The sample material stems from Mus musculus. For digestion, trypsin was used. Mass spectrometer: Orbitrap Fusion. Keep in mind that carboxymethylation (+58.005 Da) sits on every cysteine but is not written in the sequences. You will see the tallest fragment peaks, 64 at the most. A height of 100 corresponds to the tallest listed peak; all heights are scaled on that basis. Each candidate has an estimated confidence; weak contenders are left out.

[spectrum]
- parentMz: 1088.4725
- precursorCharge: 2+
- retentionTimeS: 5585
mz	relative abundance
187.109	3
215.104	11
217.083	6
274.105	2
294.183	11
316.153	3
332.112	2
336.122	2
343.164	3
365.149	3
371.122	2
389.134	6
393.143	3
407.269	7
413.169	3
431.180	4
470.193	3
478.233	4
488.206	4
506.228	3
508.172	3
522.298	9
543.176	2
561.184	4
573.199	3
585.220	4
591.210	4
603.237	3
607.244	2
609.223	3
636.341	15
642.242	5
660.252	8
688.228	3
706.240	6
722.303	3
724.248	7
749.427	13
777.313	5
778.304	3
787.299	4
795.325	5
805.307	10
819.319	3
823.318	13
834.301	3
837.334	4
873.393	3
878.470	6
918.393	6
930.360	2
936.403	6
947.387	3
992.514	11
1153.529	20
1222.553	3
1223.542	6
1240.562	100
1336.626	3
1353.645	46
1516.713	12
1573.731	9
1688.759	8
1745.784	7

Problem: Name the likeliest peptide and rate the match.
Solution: VDTDGN(+0.98)GYISCNELNDLFK
ID confidence: near certain, 99%

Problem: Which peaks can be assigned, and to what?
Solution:
mz,ion
187.109,a2
215.104,b2
217.083,internal-DT
274.105,internal-TDG
294.183,y2
316.153,b3
332.112,internal-DTD
336.122,internal-N(+0.98)GY
343.164,internal-LND
389.134,internal-DTDG
393.143,internal-GN(+0.98)GY
407.269,y3
413.169,b4-H2O
431.180,b4
470.193,b5-H2O
488.206,b5
522.298,y4
585.220,b6-H2O
603.237,b6
636.341,y5
642.242,b7-H2O
660.252,b7
749.427,y6
795.325,a8
805.307,b8-H2O
823.318,b8
873.393,y15++
878.470,y7
918.393,b9-H2O
936.403,b9
992.514,y8
1153.529,y9
1222.553,y10-H2O
1223.542,y10-NH3
1240.562,y10
1336.626,y11-NH3
1353.645,y11
1516.713,y12
1573.731,y13
1688.759,y14
1745.784,y15

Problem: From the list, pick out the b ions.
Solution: b2, b3, b4, b5, b6, b7, b8 and b9.